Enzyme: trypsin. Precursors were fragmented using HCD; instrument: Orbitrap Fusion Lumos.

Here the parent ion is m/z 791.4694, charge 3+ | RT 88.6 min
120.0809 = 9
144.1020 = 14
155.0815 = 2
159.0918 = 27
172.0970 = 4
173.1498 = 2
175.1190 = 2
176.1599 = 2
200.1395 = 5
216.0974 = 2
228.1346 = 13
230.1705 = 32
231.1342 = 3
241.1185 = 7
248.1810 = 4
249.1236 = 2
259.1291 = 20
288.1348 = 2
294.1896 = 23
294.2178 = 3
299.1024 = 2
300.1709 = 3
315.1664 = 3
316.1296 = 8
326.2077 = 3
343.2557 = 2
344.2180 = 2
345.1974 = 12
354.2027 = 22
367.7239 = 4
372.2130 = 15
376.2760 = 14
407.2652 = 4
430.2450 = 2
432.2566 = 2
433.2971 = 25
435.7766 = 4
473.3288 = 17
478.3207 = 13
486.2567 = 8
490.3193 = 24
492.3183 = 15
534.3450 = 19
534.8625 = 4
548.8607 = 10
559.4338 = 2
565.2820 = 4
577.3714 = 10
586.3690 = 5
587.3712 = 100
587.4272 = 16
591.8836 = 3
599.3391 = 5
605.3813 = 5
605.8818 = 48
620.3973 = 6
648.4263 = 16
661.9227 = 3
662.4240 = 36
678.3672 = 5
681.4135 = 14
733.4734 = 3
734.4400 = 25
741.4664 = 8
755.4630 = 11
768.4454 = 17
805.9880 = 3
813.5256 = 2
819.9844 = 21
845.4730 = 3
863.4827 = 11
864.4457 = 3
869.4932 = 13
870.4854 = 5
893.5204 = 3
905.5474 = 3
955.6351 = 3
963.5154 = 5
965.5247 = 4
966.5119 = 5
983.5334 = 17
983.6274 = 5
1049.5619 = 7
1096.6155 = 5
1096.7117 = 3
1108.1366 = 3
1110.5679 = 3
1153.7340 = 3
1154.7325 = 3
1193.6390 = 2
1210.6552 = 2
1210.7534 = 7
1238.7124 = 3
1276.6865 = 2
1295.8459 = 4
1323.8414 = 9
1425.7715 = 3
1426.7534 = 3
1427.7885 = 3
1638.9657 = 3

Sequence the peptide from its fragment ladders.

The uncharged mass of the precursor at m/z 791.4694 (3+) is 2371.386 Da.

y ladder as read from the C-terminus, with water plus a proton (19.018) as the base:
y1 376.2760: +357.2582 = K(+229.16)
y2 433.2971: +57.0211 = G
y3 490.3193: +57.0222 = G
y4 587.3712: +97.0519 = P
y5 734.4400: +147.0688 = F
y6 863.4827: +129.0427 = E
y7 1049.5619: +186.0792 = W
y ion 1276.6865: +227.1246 = a gap consistent with A + R, or L/I + N, or Q + V
Whole peptide (MH+) minus the last y ion: 1095.71 = residues not identified by this step

b series, N-terminal end first, starting from the mass of a proton (1.007):
b1 587.4272: +586.4199 = K(+229.16) with the terminal +229.16
b3 813.5256: +226.0984 = a gap consistent with E + P
b5 983.6274: +170.1018 = a gap consistent with A + V, or G + L/I
b6 1096.7117: +113.0843 = L/I
b7 1153.7340: +57.0223 = G
b8 1210.7534: +57.0194 = G
b9 1323.8414: +113.0880 = L/I
b11 1638.9657: +315.1243 = a gap consistent with E + W

The steps fix [+229.1629]-K[+229.1629](226.0984 Da)(170.1018 Da)LGGLWEFPGGK[+229.1629], where a mass stands for residues that they leave open. L is written for L/I.

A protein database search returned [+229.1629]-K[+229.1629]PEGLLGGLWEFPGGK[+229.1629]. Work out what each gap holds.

PE weighs 226.095, for the gap of 226.0984.
GL weighs 170.106, for the gap of 170.1018.
The whole peptide comes to 2371.387 Da, against 2371.386 measured.

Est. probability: 99%
Fragment matches: 587.3712 [y4+], 605.8818 [b8++], 662.4240 [b9++], 230.1705 [tag ion], 159.0918 [Imm-W], 433.2971 [y2+], 734.4400 [y5+], 490.3193 [y3+], 294.1896 [y4++], 819.9844 [b11++], 587.4272 [b1+], 492.3183 [b5++], 376.2760 [y1+], 228.1346 [int. LGG], 755.4630 [b10++], 863.4827 [y6+], 548.8607 [b6++], 577.3714 [b7++], 1323.8414 [b9+], 120.0809 [Imm-F], 316.1296 [int. WE], 1210.7534 [b8+], 1049.5619 [y7+], 983.6274 [b5+], 435.7766 [b4++], 367.7239 [y5++], 1295.8459 [a9+], 407.2652 [b3++], 1096.7117 [b6+], 955.6351 [a5+], 294.2178 [b1++], 845.4730 [y6-H2O+], 1638.9657 [b11+], 1154.7325 [b7+ isotope], 1153.7340 [b7+], 893.5204 [b12++], 300.1709 [int. LW], 813.5256 [b3+], 1276.6865 [y10+], 559.4338 [a1+], 288.1348 [int. WE-CO], 155.0815 [int. PG]